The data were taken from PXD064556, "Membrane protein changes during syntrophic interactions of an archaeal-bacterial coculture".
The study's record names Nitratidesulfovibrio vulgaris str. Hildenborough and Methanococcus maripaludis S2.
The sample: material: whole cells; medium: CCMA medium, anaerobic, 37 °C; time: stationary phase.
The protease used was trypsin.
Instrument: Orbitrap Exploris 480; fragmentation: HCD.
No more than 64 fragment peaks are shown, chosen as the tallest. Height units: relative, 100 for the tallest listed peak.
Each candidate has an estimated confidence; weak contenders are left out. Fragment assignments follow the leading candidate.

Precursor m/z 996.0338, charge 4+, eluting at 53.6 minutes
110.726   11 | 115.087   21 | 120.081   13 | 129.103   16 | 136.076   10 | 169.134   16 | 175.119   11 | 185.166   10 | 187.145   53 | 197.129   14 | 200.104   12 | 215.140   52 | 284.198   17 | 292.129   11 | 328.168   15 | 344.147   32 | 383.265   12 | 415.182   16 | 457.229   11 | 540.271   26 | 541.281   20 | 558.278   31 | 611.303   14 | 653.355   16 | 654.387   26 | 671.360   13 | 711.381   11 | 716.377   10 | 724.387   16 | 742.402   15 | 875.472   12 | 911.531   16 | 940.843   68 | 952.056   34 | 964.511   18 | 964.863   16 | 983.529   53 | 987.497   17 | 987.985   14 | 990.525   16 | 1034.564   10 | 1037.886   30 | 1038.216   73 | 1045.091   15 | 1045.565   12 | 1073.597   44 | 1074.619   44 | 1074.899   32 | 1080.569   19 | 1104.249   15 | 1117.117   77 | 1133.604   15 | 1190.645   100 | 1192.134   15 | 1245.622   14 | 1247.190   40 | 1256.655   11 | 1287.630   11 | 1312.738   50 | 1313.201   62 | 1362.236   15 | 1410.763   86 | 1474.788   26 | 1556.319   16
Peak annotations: y1 +R (175.119), y5 (541.281), y17²⁺ (952.056), y19²⁺ +GE (1045.091), y20²⁺ +G (1073.597), y21²⁺ +S (1117.117), y22²⁺ +F (1190.645), y23²⁺ +L (1247.190), y24³⁺ +M (875.472), y25²⁺ +V (1362.236), y26²⁺ +P (1410.763), y26³⁺ (940.843), y27³⁺ +A (964.511), y28²⁺ +G (1474.788), y28³⁺ (983.529), y29²⁺ +Y (1556.319), y29³⁺ (1037.886), y30³⁺ +Q (1080.569), y31³⁺ +A (1104.249), b2 +TI (215.140), b5 +IDD (558.278), b6 +L (671.360), b7 +A (742.402), b2-H2O (197.129), b5-H2O (540.271), b6-H2O (653.355), b7-H2O (724.387), a2 (187.145), AQ internal (200.104), QY internal (292.129), PVM internal (328.168), IDD internal (344.147), DDLA internal (415.182), IIDD internal (457.229), imm. F (120.081), imm. Y (136.076), y29³⁺ iso1 (1038.216)
Peptide call: TIIDDLAQYGAPVMLFSGGEPLVRQDLVELAKHATGR, secure, 99%
Formula: C177H286N48O54S
Matched intensity: 69%
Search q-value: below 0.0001
Protein match: Pre-heme d1 synthase (DVU_0857, Q72DS2)
Species: Nitratidesulfovibrio vulgaris
Order not shown by the fragments: T1-I2, I3-D5, G19-E20, P21-K32, H33-G36